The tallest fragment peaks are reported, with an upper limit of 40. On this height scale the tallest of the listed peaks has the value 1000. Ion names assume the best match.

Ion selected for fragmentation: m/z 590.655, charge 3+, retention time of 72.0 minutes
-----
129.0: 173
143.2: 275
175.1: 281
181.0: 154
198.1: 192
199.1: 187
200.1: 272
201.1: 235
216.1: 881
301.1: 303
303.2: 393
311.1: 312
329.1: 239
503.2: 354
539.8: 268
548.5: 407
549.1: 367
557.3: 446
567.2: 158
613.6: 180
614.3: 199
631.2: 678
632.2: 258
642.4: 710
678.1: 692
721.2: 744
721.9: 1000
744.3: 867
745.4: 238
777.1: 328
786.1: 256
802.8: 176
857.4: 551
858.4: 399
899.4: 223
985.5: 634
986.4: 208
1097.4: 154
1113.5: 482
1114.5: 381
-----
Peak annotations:
175.1 y1 +R
303.2 y2 +K
503.2 y4 +AE
631.2 y5 +Q
744.3 y6 +L
857.4 y7 +L
985.5 y8 +Q
1113.5 y9 +Q
557.3 y9++
613.6 y10++ +I
642.4 y11++ +G
678.1 y12++ +A
721.2 y13++ +S
311.1 b3-H2O
301.1 a3
632.2 y5 13C
745.4 y6 13C
986.4 y8 13C
1114.5 y9 13C
Hits: {"(ac)-ASQSAGIQQLLQAEKR": "high"}
PTMs: acetylation on the N-terminus | Chemical formula: C74H128N24O26 | Calculated monoisotopic mass: 1768.9432 Da | Explained intensity: 57% | Bonds covered: 12 of 15 | Measured neutral mass: 1768.943 Da

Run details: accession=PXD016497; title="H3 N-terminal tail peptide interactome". The biological source of the sample is Xenopus laevis. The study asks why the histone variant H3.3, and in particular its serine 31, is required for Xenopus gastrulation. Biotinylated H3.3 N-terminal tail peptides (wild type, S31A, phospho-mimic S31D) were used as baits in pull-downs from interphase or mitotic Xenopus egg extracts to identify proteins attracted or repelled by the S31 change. Conditions of this sample: material: egg extract; extract: biotinylated H3.3 N-terminal tail peptide pull-down, streptavidin beads. Digestion enzyme: trypsin. Setup: Orbitrap Fusion, HCD. Fragments were measured at unit resolution, so match them within 0.5 m/z.